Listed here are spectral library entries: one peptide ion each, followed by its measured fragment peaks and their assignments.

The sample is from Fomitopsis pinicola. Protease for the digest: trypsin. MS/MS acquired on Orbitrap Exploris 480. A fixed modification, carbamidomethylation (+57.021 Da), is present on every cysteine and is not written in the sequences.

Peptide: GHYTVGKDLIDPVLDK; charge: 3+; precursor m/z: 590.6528
  (120.081, 0.13)
  (127.087, 0.10)
  (129.102, 0.62) <y1-H2O>
  (130.086, 0.15) <y1-NH3>
  (136.076, 0.18) <imm. Y>
  (147.113, 0.29) <y1>
  (155.081, 0.16)
  (167.093, 0.31) <a2>
  (169.133, 0.10) <internal-PV-CO>
  (173.129, 0.11) <internal-TV-CO>
  (178.061, 0.22)
  (186.124, 0.14) <internal-GK>
  (187.145, 0.12)
  (195.087, 0.90) <b2>
  (197.129, 0.13) <internal-PV>
  (201.124, 0.14) <internal-TV>
  (226.545, 1.00)
  (229.117, 0.10) <internal-DL>
  (262.140, 0.27) <y2>
  (268.168, 0.36)
  (339.237, 0.16)
  (358.151, 0.27) <b3>
  (375.225, 0.20) <y3>
  (402.245, 0.11)
  (425.242, 0.13) <internal-IDPV>
  (429.706, 0.11) <b8++>
  (540.264, 0.11) <b5-H2O>
  (571.343, 0.62) <y5>
  (574.293, 0.20)
  (664.330, 0.10)
  (686.368, 0.19) <y6>
  (703.337, 0.26)
  (744.372, 0.10)
  (788.443, 0.10) <y14++>
  (799.457, 0.23) <y7>
  (800.449, 0.13)
  (816.419, 0.63)
  (915.491, 0.25)
  (1027.565, 0.12) <y9>
  (1028.583, 0.17)
How sure: firm

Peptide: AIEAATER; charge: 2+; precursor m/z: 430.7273
  (129.102, 0.35)
  (130.087, 0.11)
  (136.076, 0.08)
  (147.113, 0.16)
  (149.045, 0.15)
  (155.082, 0.05)
  (157.134, 1.00) <a2>
  (158.092, 0.08) <y1-NH3>
  (167.056, 0.14)
  (171.077, 0.06)
  (173.128, 0.10)
  (175.119, 0.34) <y1>
  (185.128, 0.28) <b2>
  (186.088, 0.06)
  (187.144, 0.06)
  (188.103, 0.14)
  (198.088, 0.07)
  (208.953, 0.15)
  (210.951, 0.06)
  (216.099, 0.12)
  (226.531, 0.07)
  (226.563, 0.18)
  (341.018, 0.11)
  (342.018, 0.19)
  (344.974, 0.11)
  (359.028, 0.29)
  (360.029, 0.85)
  (361.026, 0.55)
  (405.209, 0.09) <y3>
  (476.246, 0.14) <y4>
  (530.342, 0.32)
  (533.306, 0.08)
  (547.283, 0.33) <y5>
  (621.337, 0.05)
  (643.427, 0.12)
  (644.427, 0.12)
  (658.314, 0.11) <y6-H2O>
  (676.326, 0.86) <y6>
  (734.418, 0.06)
  (762.371, 0.14)
How sure: firm

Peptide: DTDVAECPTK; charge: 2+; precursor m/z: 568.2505
  (129.102, 0.50) <y1-H2O>
  (136.075, 0.10)
  (144.066, 0.23)
  (147.113, 0.15) <y1>
  (187.108, 0.19) <internal-DV-CO>
  (189.088, 0.20) <a2>
  (199.072, 0.26) <b2-H2O>
  (215.105, 0.11) <internal-DV>
  (217.083, 0.21) <b2>
  (225.725, 0.09)
  (226.529, 0.16)
  (226.559, 1.00)
  (277.735, 0.09)
  (314.098, 0.28) <b3-H2O>
  (332.109, 0.29) <b3>
  (345.215, 0.41) <y3>
  (444.048, 0.10)
  (505.245, 0.18) <y4>
  (529.949, 0.09)
  (634.291, 0.14) <y5>
  (705.320, 0.40) <y6>
  (706.332, 0.22)
  (793.195, 0.08)
  (804.402, 0.15) <y7>
  (892.380, 0.21)
  (919.426, 0.26) <y8>
  (920.412, 0.14)
  (1005.475, 0.11)
How sure: firm

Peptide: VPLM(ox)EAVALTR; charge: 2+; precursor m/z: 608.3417
  (120.081, 0.31)
  (129.102, 0.43)
  (130.086, 0.07)
  (136.065, 0.07)
  (136.076, 0.42)
  (143.117, 0.09)
  (147.113, 0.16)
  (157.096, 0.08)
  (167.540, 0.06)
  (173.129, 0.21)
  (175.119, 0.36) <y1>
  (183.149, 0.14)
  (197.129, 0.15) <b2>
  (197.922, 0.08)
  (199.180, 0.18)
  (201.124, 0.19)
  (211.145, 0.16)
  (221.128, 0.16)
  (226.544, 1.00)
  (226.574, 0.10)
  (227.176, 0.12)
  (235.145, 0.29)
  (252.109, 0.08)
  (526.811, 0.09) <y10-CH4SO++>
  (527.307, 0.14)
  (532.269, 0.08)
  (558.808, 0.29) <y10++>
  (630.383, 0.09)
  (633.326, 0.22)
  (759.437, 0.19) <y7>
  (761.391, 0.09)
  (842.471, 0.16) <y8-CH4SO>
  (906.474, 0.21) <y8>
  (915.529, 0.08)
  (953.506, 0.13)
  (955.567, 0.12)
  (1120.539, 0.09)
How sure: firm